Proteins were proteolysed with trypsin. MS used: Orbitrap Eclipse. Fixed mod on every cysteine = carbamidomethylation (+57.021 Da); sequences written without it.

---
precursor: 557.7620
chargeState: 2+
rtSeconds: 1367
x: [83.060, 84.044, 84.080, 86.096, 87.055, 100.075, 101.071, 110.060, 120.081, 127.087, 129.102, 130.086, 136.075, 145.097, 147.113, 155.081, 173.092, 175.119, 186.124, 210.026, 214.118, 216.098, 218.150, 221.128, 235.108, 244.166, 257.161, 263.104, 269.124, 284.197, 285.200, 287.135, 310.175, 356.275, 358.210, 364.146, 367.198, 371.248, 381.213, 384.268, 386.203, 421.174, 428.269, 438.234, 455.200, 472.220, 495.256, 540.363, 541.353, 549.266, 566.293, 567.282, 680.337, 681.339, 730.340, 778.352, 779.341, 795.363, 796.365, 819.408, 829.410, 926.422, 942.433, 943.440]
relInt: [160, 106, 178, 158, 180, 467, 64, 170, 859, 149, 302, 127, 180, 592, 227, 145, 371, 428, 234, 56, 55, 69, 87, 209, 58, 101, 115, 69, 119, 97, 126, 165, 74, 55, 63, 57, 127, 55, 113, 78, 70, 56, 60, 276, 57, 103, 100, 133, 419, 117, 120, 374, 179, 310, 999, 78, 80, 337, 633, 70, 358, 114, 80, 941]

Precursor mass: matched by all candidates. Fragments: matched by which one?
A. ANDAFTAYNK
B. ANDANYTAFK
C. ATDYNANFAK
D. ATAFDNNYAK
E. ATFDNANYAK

E

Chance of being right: 99%
Peak annotations:
immonium K-NH3 84.080
immonium N 87.055
immonium F 120.081
y1-H2O+ 129.102
y1-NH3+ 130.086
immonium Y 136.075
a2+ 145.097
y1+ 147.113
b2-H2O+ 155.081
b2+ 173.092
y2+ 218.150
y3+ 381.213
y4+ 495.256
y5-NH3+ 549.266
y5+ 566.293
y6+ 680.337
y7+ 795.363
y8+ 942.433